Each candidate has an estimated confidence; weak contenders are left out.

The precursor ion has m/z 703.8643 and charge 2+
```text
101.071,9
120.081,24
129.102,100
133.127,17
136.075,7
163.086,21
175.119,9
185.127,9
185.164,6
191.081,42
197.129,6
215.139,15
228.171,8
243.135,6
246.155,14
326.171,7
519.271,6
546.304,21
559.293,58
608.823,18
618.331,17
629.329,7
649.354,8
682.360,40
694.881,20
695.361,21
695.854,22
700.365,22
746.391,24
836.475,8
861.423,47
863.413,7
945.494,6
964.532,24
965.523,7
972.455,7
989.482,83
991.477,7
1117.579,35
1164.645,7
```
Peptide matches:
1) (+43.01)-FVKQDQVC(+57.02)IAR (firm, 99%)
Modifications: carbamylation on the N-terminus and carbamidomethylation on C8; Precursor error: +0.3 ppm; Explained intensity: 55%; Cleavages seen: 9 of 10; Neutral mass: 1405.714 Da; Residues the ladder does not order: C8-I9
Identified fragments: imm Q = 101.071, imm F = 120.081, a1 = 163.086, y1 = 175.119, int(IA) = 185.127, b1 = 191.081, int(VK) = 228.171, y2 = 246.155, y4 = 519.271, b4 = 546.304, y9(2+) = 559.293, y10(2+) = 608.823, y5 = 618.331, y6 = 746.391, y7 = 861.423, y8-NH3 = 972.455, y8 = 989.482, y9 = 1117.579

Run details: The sample material stems from Homo sapiens. The sample: extract: whole proteome; method: triplex SILAC (light/medium/heavy), basic reversed-phase fractionation, Q Exactive; silac mix: light DMSO, medium lenalidomide 1 uM, heavy lenalidomide 10 uM; fraction: 02. The protease used was trypsin. Fragmentation = HCD.